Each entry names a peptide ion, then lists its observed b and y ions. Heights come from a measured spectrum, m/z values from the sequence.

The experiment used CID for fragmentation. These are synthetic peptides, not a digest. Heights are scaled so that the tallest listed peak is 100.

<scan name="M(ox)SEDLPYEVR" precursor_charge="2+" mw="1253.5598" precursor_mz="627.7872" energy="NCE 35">
<peaks>
<Peak mz="175.12" intensity="1" ann="y1"/>
<Peak mz="235.07" intensity="6" ann="b2"/>
<Peak mz="274.19" intensity="6" ann="y2"/>
<Peak mz="332.18" intensity="1" ann="y5(2+)"/>
<Peak mz="364.12" intensity="8" ann="b3"/>
<Peak mz="388.72" intensity="1" ann="y6(2+)"/>
<Peak mz="403.23" intensity="4" ann="y3"/>
<Peak mz="446.23" intensity="1" ann="y7(2+)"/>
<Peak mz="479.14" intensity="13" ann="b4"/>
<Peak mz="566.29" intensity="4" ann="y4"/>
<Peak mz="592.23" intensity="28" ann="b5"/>
<Peak mz="663.35" intensity="100" ann="y5"/>
<Peak mz="689.28" intensity="1" ann="b6"/>
<Peak mz="776.43" intensity="16" ann="y6"/>
<Peak mz="852.34" intensity="1" ann="b7"/>
<Peak mz="891.46" intensity="22" ann="y7"/>
<Peak mz="981.39" intensity="4" ann="b8"/>
<Peak mz="1020.50" intensity="11" ann="y8"/>
<Peak mz="1080.46" intensity="4" ann="b9"/>
<Peak mz="1107.53" intensity="3" ann="y9"/>
</peaks>
</scan>

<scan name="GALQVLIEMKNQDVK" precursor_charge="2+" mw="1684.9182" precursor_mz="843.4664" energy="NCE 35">
<peaks>
<Peak mz="242.15" intensity="4" ann="b3"/>
<Peak mz="246.18" intensity="11" ann="y2"/>
<Peak mz="361.21" intensity="9" ann="y3"/>
<Peak mz="370.21" intensity="6" ann="b4"/>
<Peak mz="469.28" intensity="17" ann="b5"/>
<Peak mz="489.27" intensity="7" ann="y4"/>
<Peak mz="496.25" intensity="2" ann="y8(2+)"/>
<Peak mz="542.32" intensity="1" ann="b10(2+)"/>
<Peak mz="582.36" intensity="30" ann="b6"/>
<Peak mz="599.34" intensity="4" ann="b11(2+)"/>
<Peak mz="603.31" intensity="59" ann="y5"/>
<Peak mz="609.33" intensity="7" ann="y10(2+)"/>
<Peak mz="658.87" intensity="11" ann="y11(2+)"/>
<Peak mz="663.37" intensity="1" ann="b12(2+)"/>
<Peak mz="695.45" intensity="32" ann="b7"/>
<Peak mz="720.88" intensity="17" ann="b13(2+)"/>
<Peak mz="722.90" intensity="24" ann="y12(2+)"/>
<Peak mz="731.40" intensity="29" ann="y6"/>
<Peak mz="770.41" intensity="10" ann="b14(2+)"/>
<Peak mz="779.44" intensity="30" ann="y13(2+)"/>
<Peak mz="814.96" intensity="6" ann="y14(2+)"/>
<Peak mz="824.49" intensity="36" ann="b8"/>
<Peak mz="862.45" intensity="58" ann="y7"/>
<Peak mz="955.53" intensity="30" ann="b9"/>
<Peak mz="991.49" intensity="95" ann="y8"/>
<Peak mz="1083.62" intensity="8" ann="b10"/>
<Peak mz="1104.57" intensity="100" ann="y9"/>
<Peak mz="1197.67" intensity="8" ann="b11"/>
<Peak mz="1217.66" intensity="89" ann="y10"/>
<Peak mz="1316.72" intensity="25" ann="y11"/>
<Peak mz="1325.72" intensity="8" ann="b12"/>
<Peak mz="1440.75" intensity="79" ann="b13"/>
<Peak mz="1444.78" intensity="4" ann="y12"/>
<Peak mz="1539.82" intensity="18" ann="b14"/>
<Peak mz="1557.87" intensity="2" ann="y13"/>
</peaks>
</scan>

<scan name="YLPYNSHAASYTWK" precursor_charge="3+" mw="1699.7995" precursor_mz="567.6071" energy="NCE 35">
<peaks>
<Peak mz="277.15" intensity="100" ann="b2"/>
<Peak mz="333.19" intensity="1" ann="y2"/>
<Peak mz="374.21" intensity="1" ann="b3"/>
<Peak mz="378.19" intensity="1" ann="y6(2+)"/>
<Peak mz="413.71" intensity="1" ann="y7(2+)"/>
<Peak mz="434.24" intensity="1" ann="y3"/>
<Peak mz="438.21" intensity="1" ann="b7(2+)"/>
<Peak mz="473.72" intensity="1" ann="b8(2+)"/>
<Peak mz="482.24" intensity="1" ann="y8(2+)"/>
<Peak mz="509.24" intensity="2" ann="b9(2+)"/>
<Peak mz="525.75" intensity="2" ann="y9(2+)"/>
<Peak mz="537.27" intensity="1" ann="b4"/>
<Peak mz="552.76" intensity="3" ann="b10(2+)"/>
<Peak mz="582.78" intensity="3" ann="y10(2+)"/>
<Peak mz="597.30" intensity="1" ann="y4"/>
<Peak mz="634.29" intensity="1" ann="b11(2+)"/>
<Peak mz="651.31" intensity="1" ann="b5"/>
<Peak mz="684.34" intensity="2" ann="y5"/>
<Peak mz="712.83" intensity="18" ann="y12(2+)"/>
<Peak mz="738.35" intensity="1" ann="b6"/>
<Peak mz="755.37" intensity="2" ann="y6"/>
<Peak mz="769.38" intensity="6" ann="y13(2+)"/>
<Peak mz="777.85" intensity="1" ann="b13(2+)"/>
<Peak mz="826.41" intensity="2" ann="y7"/>
<Peak mz="875.40" intensity="1" ann="b7"/>
<Peak mz="946.44" intensity="1" ann="b8"/>
<Peak mz="963.47" intensity="1" ann="y8"/>
<Peak mz="1017.48" intensity="1" ann="b9"/>
<Peak mz="1050.50" intensity="1" ann="y9"/>
<Peak mz="1164.54" intensity="1" ann="y10"/>
<Peak mz="1267.57" intensity="1" ann="b11"/>
<Peak mz="1327.61" intensity="1" ann="y11"/>
<Peak mz="1368.62" intensity="1" ann="b12"/>
</peaks>
</scan>

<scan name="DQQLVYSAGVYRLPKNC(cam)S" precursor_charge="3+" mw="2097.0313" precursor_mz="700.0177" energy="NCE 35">
<peaks>
<Peak mz="244.09" intensity="8" ann="b2"/>
<Peak mz="266.08" intensity="1" ann="y2"/>
<Peak mz="303.14" intensity="1" ann="y5(2+)"/>
<Peak mz="372.15" intensity="11" ann="b3"/>
<Peak mz="380.12" intensity="1" ann="y3"/>
<Peak mz="437.73" intensity="1" ann="y7(2+)"/>
<Peak mz="485.24" intensity="18" ann="b4"/>
<Peak mz="508.22" intensity="2" ann="y4"/>
<Peak mz="568.80" intensity="7" ann="y9(2+)"/>
<Peak mz="584.30" intensity="18" ann="b5"/>
<Peak mz="597.31" intensity="13" ann="y10(2+)"/>
<Peak mz="605.27" intensity="7" ann="y5"/>
<Peak mz="632.83" intensity="13" ann="y11(2+)"/>
<Peak mz="676.34" intensity="27" ann="y12(2+)"/>
<Peak mz="690.85" intensity="30" ann="b12(2+)"/>
<Peak mz="718.36" intensity="4" ann="y6"/>
<Peak mz="747.37" intensity="7" ann="b6"/>
<Peak mz="747.39" intensity="7" ann="b13(2+)"/>
<Peak mz="757.87" intensity="64" ann="y13(2+)"/>
<Peak mz="795.92" intensity="3" ann="b14(2+)"/>
<Peak mz="807.41" intensity="95" ann="y14(2+)"/>
<Peak mz="834.40" intensity="3" ann="b7"/>
<Peak mz="859.96" intensity="3" ann="b15(2+)"/>
<Peak mz="863.95" intensity="73" ann="y15(2+)"/>
<Peak mz="874.46" intensity="2" ann="y7"/>
<Peak mz="905.44" intensity="3" ann="b8"/>
<Peak mz="927.98" intensity="100" ann="y16(2+)"/>
<Peak mz="962.46" intensity="2" ann="b9"/>
<Peak mz="997.00" intensity="5" ann="b17(2+)"/>
<Peak mz="1037.52" intensity="1" ann="y8"/>
<Peak mz="1061.53" intensity="1" ann="b10"/>
<Peak mz="1136.59" intensity="1" ann="y9"/>
<Peak mz="1193.61" intensity="1" ann="y10"/>
<Peak mz="1224.59" intensity="1" ann="b11"/>
<Peak mz="1264.65" intensity="1" ann="y11"/>
<Peak mz="1493.77" intensity="1" ann="b13"/>
</peaks>
</scan>

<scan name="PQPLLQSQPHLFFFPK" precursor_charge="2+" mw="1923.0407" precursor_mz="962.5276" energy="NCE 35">
<peaks>
<Peak mz="323.17" intensity="1" ann="b3"/>
<Peak mz="391.23" intensity="3" ann="y3"/>
<Peak mz="436.26" intensity="2" ann="b4"/>
<Peak mz="516.79" intensity="1" ann="y8(2+)"/>
<Peak mz="538.30" intensity="3" ann="y4"/>
<Peak mz="549.34" intensity="3" ann="b5"/>
<Peak mz="563.80" intensity="1" ann="b10(2+)"/>
<Peak mz="620.35" intensity="1" ann="b11(2+)"/>
<Peak mz="624.33" intensity="1" ann="y10(2+)"/>
<Peak mz="677.40" intensity="4" ann="b6"/>
<Peak mz="685.37" intensity="6" ann="y5"/>
<Peak mz="688.36" intensity="1" ann="y11(2+)"/>
<Peak mz="693.88" intensity="1" ann="b12(2+)"/>
<Peak mz="744.90" intensity="5" ann="y12(2+)"/>
<Peak mz="764.43" intensity="2" ann="b7"/>
<Peak mz="767.41" intensity="3" ann="b13(2+)"/>
<Peak mz="798.45" intensity="3" ann="y6"/>
<Peak mz="801.45" intensity="1" ann="y13(2+)"/>
<Peak mz="840.95" intensity="10" ann="b14(2+)"/>
<Peak mz="849.97" intensity="100" ann="y14(2+)"/>
<Peak mz="889.47" intensity="1" ann="b15(2+)"/>
<Peak mz="892.49" intensity="7" ann="b8"/>
<Peak mz="914.00" intensity="1" ann="y15(2+)"/>
<Peak mz="935.51" intensity="4" ann="y7"/>
<Peak mz="989.54" intensity="1" ann="b9"/>
<Peak mz="1032.57" intensity="28" ann="y8"/>
<Peak mz="1126.60" intensity="2" ann="b10"/>
<Peak mz="1160.63" intensity="4" ann="y9"/>
<Peak mz="1239.68" intensity="6" ann="b11"/>
<Peak mz="1247.66" intensity="13" ann="y10"/>
<Peak mz="1375.72" intensity="8" ann="y11"/>
<Peak mz="1386.75" intensity="3" ann="b12"/>
<Peak mz="1488.80" intensity="5" ann="y12"/>
<Peak mz="1533.82" intensity="4" ann="b13"/>
<Peak mz="1601.88" intensity="1" ann="y13"/>
<Peak mz="1680.89" intensity="5" ann="b14"/>
<Peak mz="1698.94" intensity="7" ann="y14"/>
<Peak mz="1777.94" intensity="1" ann="b15"/>
<Peak mz="1827.00" intensity="1" ann="y15"/>
</peaks>
</scan>

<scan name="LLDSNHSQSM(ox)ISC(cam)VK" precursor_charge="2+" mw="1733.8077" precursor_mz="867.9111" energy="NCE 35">
<peaks>
<Peak mz="246.18" intensity="2" ann="y2"/>
<Peak mz="342.20" intensity="3" ann="b3"/>
<Peak mz="406.21" intensity="24" ann="y3"/>
<Peak mz="429.23" intensity="3" ann="b4"/>
<Peak mz="448.22" intensity="1" ann="b8(2+)"/>
<Peak mz="484.73" intensity="3" ann="y8(2+)"/>
<Peak mz="493.24" intensity="60" ann="y4"/>
<Peak mz="528.25" intensity="5" ann="y9(2+)"/>
<Peak mz="543.28" intensity="5" ann="b5"/>
<Peak mz="565.25" intensity="9" ann="b10(2+)"/>
<Peak mz="596.78" intensity="19" ann="y10(2+)"/>
<Peak mz="606.33" intensity="25" ann="y5"/>
<Peak mz="621.79" intensity="11" ann="b11(2+)"/>
<Peak mz="653.80" intensity="13" ann="y11(2+)"/>
<Peak mz="665.31" intensity="43" ann="b12(2+)"/>
<Peak mz="680.34" intensity="62" ann="b6"/>
<Peak mz="697.31" intensity="70" ann="y12(2+)"/>
<Peak mz="745.32" intensity="14" ann="b13(2+)"/>
<Peak mz="753.36" intensity="18" ann="y6"/>
<Peak mz="754.83" intensity="100" ann="y13(2+)"/>
<Peak mz="767.37" intensity="31" ann="b7"/>
<Peak mz="794.86" intensity="18" ann="b14(2+)"/>
<Peak mz="811.37" intensity="16" ann="y14(2+)"/>
<Peak mz="840.40" intensity="56" ann="y7"/>
<Peak mz="895.43" intensity="31" ann="b8"/>
<Peak mz="968.45" intensity="23" ann="y8"/>
<Peak mz="982.46" intensity="18" ann="b9"/>
<Peak mz="1055.49" intensity="82" ann="y9"/>
<Peak mz="1129.49" intensity="27" ann="b10"/>
<Peak mz="1192.54" intensity="38" ann="y10"/>
<Peak mz="1242.58" intensity="46" ann="b11"/>
<Peak mz="1306.59" intensity="8" ann="y11"/>
<Peak mz="1329.61" intensity="8" ann="b12"/>
<Peak mz="1393.62" intensity="1" ann="y12"/>
<Peak mz="1489.64" intensity="7" ann="b13"/>
<Peak mz="1508.65" intensity="4" ann="y13"/>
<Peak mz="1588.71" intensity="11" ann="b14"/>
</peaks>
</scan>

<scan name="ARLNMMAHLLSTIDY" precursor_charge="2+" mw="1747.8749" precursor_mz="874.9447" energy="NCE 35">
<peaks>
<Peak mz="297.11" intensity="1" ann="y2"/>
<Peak mz="341.23" intensity="1" ann="b3"/>
<Peak mz="410.19" intensity="1" ann="y3"/>
<Peak mz="455.27" intensity="1" ann="b4"/>
<Peak mz="463.23" intensity="20" ann="b8(2+)"/>
<Peak mz="481.25" intensity="1" ann="y8(2+)"/>
<Peak mz="511.24" intensity="2" ann="y4"/>
<Peak mz="519.77" intensity="26" ann="b9(2+)"/>
<Peak mz="576.31" intensity="42" ann="b10(2+)"/>
<Peak mz="582.29" intensity="1" ann="y10(2+)"/>
<Peak mz="586.31" intensity="3" ann="b5"/>
<Peak mz="598.27" intensity="3" ann="y5"/>
<Peak mz="619.83" intensity="12" ann="b11(2+)"/>
<Peak mz="647.81" intensity="2" ann="y11(2+)"/>
<Peak mz="670.35" intensity="9" ann="b12(2+)"/>
<Peak mz="711.36" intensity="5" ann="y6"/>
<Peak mz="726.89" intensity="6" ann="b13(2+)"/>
<Peak mz="761.38" intensity="2" ann="y13(2+)"/>
<Peak mz="784.41" intensity="100" ann="b14(2+)"/>
<Peak mz="788.39" intensity="22" ann="b7"/>
<Peak mz="824.44" intensity="3" ann="y7"/>
<Peak mz="839.43" intensity="1" ann="y14(2+)"/>
<Peak mz="925.45" intensity="21" ann="b8"/>
<Peak mz="961.50" intensity="7" ann="y8"/>
<Peak mz="1032.54" intensity="3" ann="y9"/>
<Peak mz="1038.53" intensity="24" ann="b9"/>
<Peak mz="1151.62" intensity="34" ann="b10"/>
<Peak mz="1163.58" intensity="2" ann="y10"/>
<Peak mz="1238.65" intensity="5" ann="b11"/>
<Peak mz="1294.62" intensity="1" ann="y11"/>
<Peak mz="1339.70" intensity="1" ann="b12"/>
<Peak mz="1408.66" intensity="1" ann="y12"/>
<Peak mz="1452.78" intensity="1" ann="b13"/>
<Peak mz="1521.74" intensity="1" ann="y13"/>
<Peak mz="1567.81" intensity="1" ann="b14"/>
</peaks>
</scan>

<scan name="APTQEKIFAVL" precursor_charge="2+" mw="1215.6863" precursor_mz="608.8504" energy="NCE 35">
<peaks>
<Peak mz="231.17" intensity="9" ann="y2"/>
<Peak mz="270.14" intensity="1" ann="b3"/>
<Peak mz="302.21" intensity="2" ann="y3"/>
<Peak mz="328.17" intensity="1" ann="b6(2+)"/>
<Peak mz="398.20" intensity="5" ann="b4"/>
<Peak mz="410.25" intensity="2" ann="y7(2+)"/>
<Peak mz="449.28" intensity="6" ann="y4"/>
<Peak mz="458.25" intensity="2" ann="b8(2+)"/>
<Peak mz="474.28" intensity="1" ann="y8(2+)"/>
<Peak mz="493.77" intensity="24" ann="b9(2+)"/>
<Peak mz="524.81" intensity="4" ann="y9(2+)"/>
<Peak mz="527.25" intensity="13" ann="b5"/>
<Peak mz="543.30" intensity="100" ann="b10(2+)"/>
<Peak mz="562.36" intensity="4" ann="y5"/>
<Peak mz="573.33" intensity="11" ann="y10(2+)"/>
<Peak mz="655.34" intensity="5" ann="b6"/>
<Peak mz="690.45" intensity="4" ann="y6"/>
<Peak mz="768.43" intensity="7" ann="b7"/>
<Peak mz="819.50" intensity="8" ann="y7"/>
<Peak mz="915.49" intensity="12" ann="b8"/>
<Peak mz="947.56" intensity="1" ann="y8"/>
<Peak mz="986.53" intensity="29" ann="b9"/>
<Peak mz="1048.60" intensity="4" ann="y9"/>
<Peak mz="1085.60" intensity="6" ann="b10"/>
</peaks>
</scan>

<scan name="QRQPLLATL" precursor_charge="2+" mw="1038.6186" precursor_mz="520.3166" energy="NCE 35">
<peaks>
<Peak mz="233.15" intensity="13" ann="y2"/>
<Peak mz="285.17" intensity="1" ann="b2"/>
<Peak mz="304.19" intensity="6" ann="y3"/>
<Peak mz="312.18" intensity="1" ann="b5(2+)"/>
<Peak mz="368.73" intensity="2" ann="b6(2+)"/>
<Peak mz="404.25" intensity="7" ann="b7(2+)"/>
<Peak mz="413.23" intensity="3" ann="b3"/>
<Peak mz="417.27" intensity="3" ann="y4"/>
<Peak mz="454.77" intensity="100" ann="b8(2+)"/>
<Peak mz="456.29" intensity="1" ann="y8(2+)"/>
<Peak mz="510.28" intensity="1" ann="b4"/>
<Peak mz="530.35" intensity="1" ann="y5"/>
<Peak mz="623.36" intensity="5" ann="b5"/>
<Peak mz="627.41" intensity="3" ann="y6"/>
<Peak mz="736.45" intensity="17" ann="b6"/>
<Peak mz="755.47" intensity="1" ann="y7"/>
<Peak mz="807.48" intensity="18" ann="b7"/>
<Peak mz="908.53" intensity="7" ann="b8"/>
<Peak mz="911.57" intensity="1" ann="y8"/>
</peaks>
</scan>

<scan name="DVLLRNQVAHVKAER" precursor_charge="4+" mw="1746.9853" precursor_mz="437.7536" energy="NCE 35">
<peaks>
<Peak mz="175.12" intensity="4" ann="y1"/>
<Peak mz="188.10" intensity="15" ann="y3(2+)"/>
<Peak mz="201.46" intensity="3" ann="y5(3+)"/>
<Peak mz="215.10" intensity="100" ann="b2"/>
<Peak mz="247.15" intensity="1" ann="y6(3+)"/>
<Peak mz="252.15" intensity="1" ann="y4(2+)"/>
<Peak mz="299.19" intensity="3" ann="b5(2+)"/>
<Peak mz="301.68" intensity="2" ann="y5(2+)"/>
<Peak mz="303.85" intensity="1" ann="y8(3+)"/>
<Peak mz="304.16" intensity="1" ann="y2"/>
<Peak mz="328.19" intensity="23" ann="b3"/>
<Peak mz="346.53" intensity="2" ann="y9(3+)"/>
<Peak mz="356.21" intensity="4" ann="b6(2+)"/>
<Peak mz="370.21" intensity="4" ann="y6(2+)"/>
<Peak mz="375.20" intensity="4" ann="y3"/>
<Peak mz="384.55" intensity="36" ann="y10(3+)"/>
<Peak mz="405.73" intensity="34" ann="y7(2+)"/>
<Peak mz="420.24" intensity="16" ann="b7(2+)"/>
<Peak mz="441.27" intensity="1" ann="b4"/>
<Peak mz="469.77" intensity="8" ann="b8(2+)"/>
<Peak mz="482.28" intensity="2" ann="b13(3+)"/>
<Peak mz="503.29" intensity="8" ann="y4"/>
<Peak mz="505.29" intensity="1" ann="b9(2+)"/>
<Peak mz="519.30" intensity="4" ann="y9(2+)"/>
<Peak mz="525.30" intensity="2" ann="b14(3+)"/>
<Peak mz="544.99" intensity="3" ann="y14(3+)"/>
<Peak mz="573.82" intensity="1" ann="b10(2+)"/>
<Peak mz="576.32" intensity="14" ann="y10(2+)"/>
<Peak mz="597.37" intensity="2" ann="b5"/>
<Peak mz="602.36" intensity="4" ann="y5"/>
<Peak mz="623.36" intensity="1" ann="b11(2+)"/>
<Peak mz="654.37" intensity="1" ann="y11(2+)"/>
<Peak mz="687.40" intensity="1" ann="b12(2+)"/>
<Peak mz="711.41" intensity="1" ann="b6"/>
<Peak mz="739.42" intensity="1" ann="y6"/>
<Peak mz="787.44" intensity="1" ann="b14(2+)"/>
<Peak mz="810.46" intensity="1" ann="y7"/>
<Peak mz="839.47" intensity="1" ann="b7"/>
<Peak mz="938.54" intensity="1" ann="b8"/>
<Peak mz="1009.58" intensity="1" ann="b9"/>
<Peak mz="1037.59" intensity="1" ann="y9"/>
</peaks>
</scan>

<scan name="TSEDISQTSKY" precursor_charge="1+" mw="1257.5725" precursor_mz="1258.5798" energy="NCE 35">
<peaks>
<Peak mz="433.16" intensity="10" ann="b4"/>
<Peak mz="498.26" intensity="10" ann="y4"/>
<Peak mz="546.24" intensity="8" ann="b5"/>
<Peak mz="626.31" intensity="10" ann="y5"/>
<Peak mz="633.27" intensity="20" ann="b6"/>
<Peak mz="713.35" intensity="73" ann="y6"/>
<Peak mz="761.33" intensity="10" ann="b7"/>
<Peak mz="826.43" intensity="100" ann="y7"/>
<Peak mz="862.38" intensity="27" ann="b8"/>
<Peak mz="941.46" intensity="31" ann="y8"/>
<Peak mz="949.41" intensity="13" ann="b9"/>
<Peak mz="1070.50" intensity="9" ann="y9"/>
<Peak mz="1077.51" intensity="25" ann="b10"/>
<Peak mz="1157.53" intensity="8" ann="y10"/>
</peaks>
</scan>